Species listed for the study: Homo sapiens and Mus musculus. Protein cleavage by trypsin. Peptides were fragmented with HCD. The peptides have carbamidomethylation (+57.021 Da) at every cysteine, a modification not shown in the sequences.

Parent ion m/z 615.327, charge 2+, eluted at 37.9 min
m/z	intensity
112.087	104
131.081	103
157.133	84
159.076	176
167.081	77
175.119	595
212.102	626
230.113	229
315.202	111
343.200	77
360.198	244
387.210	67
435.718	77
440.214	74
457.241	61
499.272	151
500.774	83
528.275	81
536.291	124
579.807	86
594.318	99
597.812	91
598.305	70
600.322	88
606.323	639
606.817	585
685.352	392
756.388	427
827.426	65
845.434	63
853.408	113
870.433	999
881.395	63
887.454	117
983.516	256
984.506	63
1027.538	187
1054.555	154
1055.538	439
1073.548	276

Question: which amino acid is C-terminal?
That is arginine (R).

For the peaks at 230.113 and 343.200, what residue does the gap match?
The gap comes to 113.087. The residue that fits is leucine or isoleucine (L/I), residue mass 113.084.

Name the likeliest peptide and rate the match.
ASALNAWRGQR, near certain

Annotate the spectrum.
112.087: R-NH3 immonium
131.081: a2
159.076: b2
175.119: y1
212.102: b3-H2O
230.113: b3
315.202: a4
343.200: b4
360.198: y3
387.210: y6++
435.718: y7-NH3++
440.214: b5-NH3
457.241: b5
499.272: y4-NH3
500.774: y8++
528.275: b6
536.291: y9++
579.807: y10++
606.323: p-H2O++
606.817: p-NH3++
685.352: y5-NH3
756.388: y6-NH3
870.433: y7-NH3
887.454: y7
983.516: y8-NH3
1027.538: a10
1054.555: y9-NH3
1055.538: b10

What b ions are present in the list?
b2, b3, b4, b5, b6 and b10.

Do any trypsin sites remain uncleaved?
Cleavage did not occur after R8; the total is 1.

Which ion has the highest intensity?
m/z 870.433 is due to y7-NH3, that is, the last 7 residues (NAWRGQR), charge 1+ after loss of ammonia.